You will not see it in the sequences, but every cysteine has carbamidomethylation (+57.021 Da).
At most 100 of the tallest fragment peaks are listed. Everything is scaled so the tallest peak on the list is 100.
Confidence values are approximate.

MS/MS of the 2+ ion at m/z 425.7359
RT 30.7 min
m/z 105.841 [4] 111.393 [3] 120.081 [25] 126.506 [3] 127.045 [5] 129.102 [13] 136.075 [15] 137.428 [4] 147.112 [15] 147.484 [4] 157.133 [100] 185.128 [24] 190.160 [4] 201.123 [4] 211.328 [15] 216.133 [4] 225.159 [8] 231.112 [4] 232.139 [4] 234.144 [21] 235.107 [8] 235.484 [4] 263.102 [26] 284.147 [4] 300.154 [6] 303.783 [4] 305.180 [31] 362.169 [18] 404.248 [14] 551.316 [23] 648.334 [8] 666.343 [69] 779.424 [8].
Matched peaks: y1 +K (147.112), y2 +S (234.144), y3 +A (305.180), y4 +V (404.248), y5 +F (551.316), y6 +D (666.343), y7 +L (779.424), b2 +AL (185.128), b3 +D (300.154), y1-H2O (129.102), y2-H2O (216.133), y6-H2O (648.334), a2 (157.133), DF-CO internal (235.107), DF internal (263.102), DFV internal (362.169), F immonium (120.081)
Call: ALDFVASK
Reliability: 99%
Explained intensity: 82%
Observed mass: 849.457 Da
Order taken from the database: none

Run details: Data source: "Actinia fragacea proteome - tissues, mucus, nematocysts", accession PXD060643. Organism: Actinia fragacea. The protein sample was treated with trypsin for digestion. Instrument: Q Exactive HF (fragmentation by HCD).